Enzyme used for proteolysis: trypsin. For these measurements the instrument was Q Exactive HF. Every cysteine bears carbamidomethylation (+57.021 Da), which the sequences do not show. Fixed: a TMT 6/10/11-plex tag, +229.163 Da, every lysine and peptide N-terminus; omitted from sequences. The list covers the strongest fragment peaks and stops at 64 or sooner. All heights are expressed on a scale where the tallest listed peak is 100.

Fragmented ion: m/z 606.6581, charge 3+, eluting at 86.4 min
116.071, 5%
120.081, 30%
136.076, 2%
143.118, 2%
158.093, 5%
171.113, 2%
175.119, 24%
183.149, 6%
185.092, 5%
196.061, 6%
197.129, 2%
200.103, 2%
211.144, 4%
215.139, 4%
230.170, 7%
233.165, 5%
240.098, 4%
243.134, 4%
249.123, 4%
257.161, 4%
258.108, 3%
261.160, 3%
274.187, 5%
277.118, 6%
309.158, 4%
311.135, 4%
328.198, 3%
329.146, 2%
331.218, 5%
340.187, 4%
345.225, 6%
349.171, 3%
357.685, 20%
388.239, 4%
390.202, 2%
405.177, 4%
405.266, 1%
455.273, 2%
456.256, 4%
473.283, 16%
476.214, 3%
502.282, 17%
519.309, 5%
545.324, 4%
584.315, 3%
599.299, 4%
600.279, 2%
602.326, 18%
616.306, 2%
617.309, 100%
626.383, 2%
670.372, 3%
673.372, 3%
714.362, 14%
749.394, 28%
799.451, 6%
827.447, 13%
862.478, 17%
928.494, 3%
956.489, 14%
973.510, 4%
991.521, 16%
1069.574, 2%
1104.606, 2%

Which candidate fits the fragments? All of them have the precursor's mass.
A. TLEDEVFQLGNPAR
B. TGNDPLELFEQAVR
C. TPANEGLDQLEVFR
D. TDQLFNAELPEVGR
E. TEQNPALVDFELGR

B, namely TGNDPLELFEQAVR. Series b and y, matched ions: 2 for A, 17 for B, 2 for C, 2 for D and 3 for E.

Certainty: 99%
Explained peaks: y1 +R = 175.119; y2 +V = 274.187; y3 +A = 345.225; y4 +Q = 473.283; y5 +E = 602.326; y6 +F = 749.394; y7 +L = 862.478; y8 +E = 991.521; y9 +L = 1104.606; b1 +T = 331.218; b2 +G = 388.239; b3 +N = 502.282; b4 +D = 617.309; b5 +P = 714.362; b6 +L = 827.447; b7 +E = 956.489; b8 +L = 1069.574; y1-17 = 158.093; y2-17 = 257.161; y3-17 = 328.198; y4-18 = 455.273; y4-17 = 456.256; y5-18 = 584.315; y8-18 = 973.510; b4-18 = 599.299; b4-17 = 600.279; a6 = 799.451; a7 = 928.494; internal AV-28 = 143.118; internal AV = 171.113; internal PL-28 = 183.149; internal QA = 200.103; internal PL = 211.144; internal LE-28 = 215.139; internal LF-28 = 233.165; internal EQ-18 = 240.098; internal LE = 243.134; internal FE-28 = 249.123; internal EQ = 258.108; internal LF = 261.160; internal FE = 277.118; internal EQA-18 = 311.135; internal EQA = 329.146; internal PLE = 340.187; internal ELF = 390.202; internal FEQ = 405.177; internal FEQA = 476.214; F immonium = 120.081; cleaved tag = 230.170